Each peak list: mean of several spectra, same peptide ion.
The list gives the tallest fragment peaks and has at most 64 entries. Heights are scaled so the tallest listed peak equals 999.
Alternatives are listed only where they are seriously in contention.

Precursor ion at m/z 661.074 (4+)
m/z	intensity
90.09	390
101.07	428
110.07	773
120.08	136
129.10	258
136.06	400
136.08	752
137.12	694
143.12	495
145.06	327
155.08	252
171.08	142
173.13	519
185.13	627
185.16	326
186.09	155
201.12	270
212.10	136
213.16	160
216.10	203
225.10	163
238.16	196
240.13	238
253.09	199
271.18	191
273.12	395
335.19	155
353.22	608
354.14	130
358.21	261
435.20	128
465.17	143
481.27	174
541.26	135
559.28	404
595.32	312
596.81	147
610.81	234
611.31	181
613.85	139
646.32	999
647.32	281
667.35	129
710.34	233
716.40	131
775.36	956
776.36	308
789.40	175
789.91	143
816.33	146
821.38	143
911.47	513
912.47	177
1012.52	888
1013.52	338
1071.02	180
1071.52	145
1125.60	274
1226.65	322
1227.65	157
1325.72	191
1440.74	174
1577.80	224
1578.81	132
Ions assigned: 201.12 is b2 +IS, 541.26 is b11^2, 716.40 is b14^2 +HDV, 435.20 is y3-H2O, 240.13 is b3-H2O, 481.27 is b6-H2O, 611.31 is b7-NH3, 173.13 is a2, 358.21 is a5, 816.33 is a9, 110.07 is imm. H, 136.08 is imm. Y
Call: ISGAGIQ(+0.98)ESHVHDVTITK(+0.98)ESPN(+0.98)YR (confidence 35%); or ISGAGIQ(+0.98)ESHVHDVTITK(+0.98)ESPNYR(+0.98) (confidence 20%); or other (confidence 45%)

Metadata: In terms of species, the sample is from Escherichia coli. MS2 fragmentation method: HCD. Low-resolution MS/MS; allow 0.5 m/z on fragment masses.